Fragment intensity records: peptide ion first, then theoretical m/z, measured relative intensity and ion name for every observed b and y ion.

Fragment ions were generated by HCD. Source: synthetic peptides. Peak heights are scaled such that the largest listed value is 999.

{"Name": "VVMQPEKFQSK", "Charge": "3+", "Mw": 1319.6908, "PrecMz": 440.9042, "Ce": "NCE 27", "peakList": [[147.113, 45, "y1"], [199.144, 161, "b2"], [234.145, 40, "y2"], [362.203, 19, "y3"], [432.235, 324, "y7²⁺"], [496.264, 52, "y8²⁺"], [509.272, 46, "y4"], [561.784, 530, "y9²⁺"], [611.318, 473, "y10²⁺"], [637.367, 59, "y5"], [766.409, 29, "y6"], [863.462, 999, "y7"], [991.521, 35, "y8"]]}

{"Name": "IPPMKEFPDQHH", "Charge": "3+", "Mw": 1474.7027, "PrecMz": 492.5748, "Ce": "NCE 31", "peakList": [[156.077, 567, "y1"], [211.144, 146, "b2"], [284.170, 12, "b5²⁺"], [293.136, 39, "y2"], [317.141, 137, "y5²⁺"], [390.675, 25, "y6²⁺"], [421.194, 74, "y3"], [519.244, 118, "y8²⁺"], [536.221, 52, "y4"], [584.764, 69, "y9²⁺"], [633.290, 999, "y10²⁺"], [681.817, 230, "y11²⁺"], [780.342, 100, "y6"], [909.385, 66, "y7"], [1037.480, 59, "y8"], [1168.520, 11, "y9"]]}

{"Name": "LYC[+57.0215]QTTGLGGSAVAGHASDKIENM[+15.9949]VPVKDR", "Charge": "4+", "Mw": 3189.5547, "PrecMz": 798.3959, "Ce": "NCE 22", "peakList": [[175.119, 88, "y1"], [277.155, 528, "b2"], [437.185, 498, "b3"], [565.244, 208, "b4"], [614.362, 64, "y5"], [661.342, 40, "y18³⁺"], [666.292, 220, "b5"], [733.039, 308, "y21³⁺"], [752.046, 753, "y22³⁺"], [767.339, 180, "b6"], [773.898, 77, "y13²⁺"], [777.706, 37, "b23³⁺"], [808.748, 834, "y24³⁺"], [809.417, 807, "y14²⁺"], [824.361, 57, "b7"], [842.431, 704, "y25³⁺"], [859.741, 120, "b25³⁺"], [876.113, 843, "y26³⁺"], [906.457, 61, "y16²⁺"], [918.799, 570, "y27³⁺"], [937.445, 129, "b8"], [941.976, 140, "y17²⁺"], [972.143, 999, "y28³⁺"], [994.466, 55, "b9"], [1006.155, 38, "b29³⁺"], [1099.055, 86, "y21²⁺"], [1127.566, 47, "y22²⁺"]]}

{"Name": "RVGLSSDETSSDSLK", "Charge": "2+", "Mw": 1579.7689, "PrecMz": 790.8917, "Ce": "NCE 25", "peakList": [[147.113, 645, "y1"], [260.197, 397, "y2"], [347.229, 886, "y3"], [426.282, 126, "b4"], [462.256, 133, "y4"], [617.781, 278, "b12²⁺"], [636.320, 144, "y6"], [661.297, 254, "b13²⁺"], [715.373, 707, "b7"], [737.368, 160, "y7"], [844.416, 364, "b8"], [866.410, 466, "y8"], [945.464, 246, "b9"], [1032.496, 189, "b10"], [1119.528, 231, "b11"], [1234.555, 999, "b12"], [1321.587, 582, "b13"], [1434.671, 908, "b14"]]}

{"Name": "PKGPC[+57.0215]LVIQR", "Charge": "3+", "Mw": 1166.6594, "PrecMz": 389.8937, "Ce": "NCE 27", "peakList": [[152.092, 1, "y2²⁺"], [175.119, 123, "y1"], [190.618, 2, "b4²⁺"], [208.634, 38, "y3²⁺"], [226.155, 42, "b2"], [258.169, 27, "y4²⁺"], [270.634, 62, "b5²⁺"], [283.176, 13, "b3"], [303.178, 245, "y2"], [314.711, 2, "y5²⁺"], [327.176, 80, "b6²⁺"], [376.710, 13, "b7²⁺"], [394.726, 2, "y6²⁺"], [416.262, 999, "y3"], [433.252, 2, "b8²⁺"], [443.252, 7, "y7²⁺"], [471.763, 5, "y8²⁺"], [515.330, 586, "y4"], [535.811, 68, "y9²⁺"], [540.260, 87, "b5"], [628.414, 129, "y5"], [653.344, 161, "b6"], [752.412, 43, "b7"], [788.445, 13, "y6"], [865.496, 2, "b8"], [885.497, 3, "y7"], [942.519, 7, "y8"]]}

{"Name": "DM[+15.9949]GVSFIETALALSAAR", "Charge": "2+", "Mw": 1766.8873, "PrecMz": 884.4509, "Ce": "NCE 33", "peakList": [[175.119, 80, "y1"], [246.156, 36, "y2"], [263.070, 544, "b2"], [317.193, 57, "y3"], [320.091, 619, "b3"], [404.225, 185, "y4"], [419.159, 183, "b4"], [506.192, 58, "b5"], [517.309, 157, "y5"], [588.346, 240, "y6"], [653.260, 53, "b6"], [701.430, 217, "y7"], [766.344, 33, "b7"], [772.468, 207, "y8"], [873.515, 406, "y9"], [895.387, 11, "b8"], [1002.558, 828, "y10"], [1067.471, 6, "b10"], [1115.642, 561, "y11"], [1262.710, 372, "y12"], [1349.742, 999, "y13"], [1448.811, 46, "y14"], [1505.832, 129, "y15"]]}

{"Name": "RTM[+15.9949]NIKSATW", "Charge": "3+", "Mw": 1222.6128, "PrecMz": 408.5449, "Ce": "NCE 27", "peakList": [[203.099, 28, "b3²⁺"], [205.097, 999, "y1"], [258.156, 32, "b2"], [260.121, 86, "b4²⁺"], [306.145, 124, "y2"], [316.663, 36, "b5²⁺"], [377.182, 19, "y3"], [380.710, 39, "b6²⁺"], [405.191, 120, "b3"], [410.222, 57, "y7²⁺"], [424.226, 166, "b7²⁺"], [459.745, 293, "b8²⁺"], [483.739, 34, "y8²⁺"], [510.269, 175, "b9²⁺"], [519.234, 416, "b4"], [592.309, 218, "y5"], [632.318, 908, "b5"], [760.413, 228, "b6"], [918.483, 29, "b8"]]}

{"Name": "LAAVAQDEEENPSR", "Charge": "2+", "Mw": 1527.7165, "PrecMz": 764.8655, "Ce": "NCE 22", "peakList": [[175.119, 48, "y1"], [185.128, 165, "b2"], [256.166, 507, "b3"], [262.151, 31, "y2"], [355.234, 492, "b4"], [359.204, 529, "y3"], [426.271, 277, "b5"], [473.247, 248, "y4"], [552.234, 44, "y9²⁺"], [554.330, 185, "b6"], [587.752, 103, "y10²⁺"], [602.289, 141, "y5"], [637.286, 231, "y11²⁺"], [669.357, 118, "b7"], [672.805, 460, "y12²⁺"], [708.323, 77, "y13²⁺"], [731.332, 153, "y6"], [798.399, 67, "b8"], [860.374, 182, "y7"], [927.442, 61, "b9"], [975.401, 453, "y8"], [1056.484, 109, "b10"], [1103.460, 528, "y9"], [1170.527, 184, "b11"], [1174.497, 999, "y10"], [1267.580, 11, "b12"], [1273.566, 146, "y11"], [1344.603, 77, "y12"], [1354.612, 19, "b13"], [1415.640, 5, "y13"]]}

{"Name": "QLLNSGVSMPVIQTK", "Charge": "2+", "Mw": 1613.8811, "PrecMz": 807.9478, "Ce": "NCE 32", "peakList": [[147.113, 74, "y1"], [242.150, 606, "b2"], [248.160, 225, "y2"], [355.234, 378, "b3"], [376.219, 309, "y3"], [452.252, 124, "y8²⁺"], [469.277, 49, "b4"], [489.303, 343, "y4"], [556.309, 26, "b5"], [588.372, 32, "y5"], [613.330, 22, "b6"], [685.424, 999, "y6"], [712.399, 30, "b7"], [799.431, 285, "b8"], [816.465, 212, "y7"], [903.497, 673, "y8"], [930.471, 25, "b9"], [1002.565, 126, "y9"], [1059.587, 366, "y10"], [1126.593, 22, "b11"], [1146.619, 306, "y11"], [1260.662, 345, "y12"], [1373.746, 223, "y13"]]}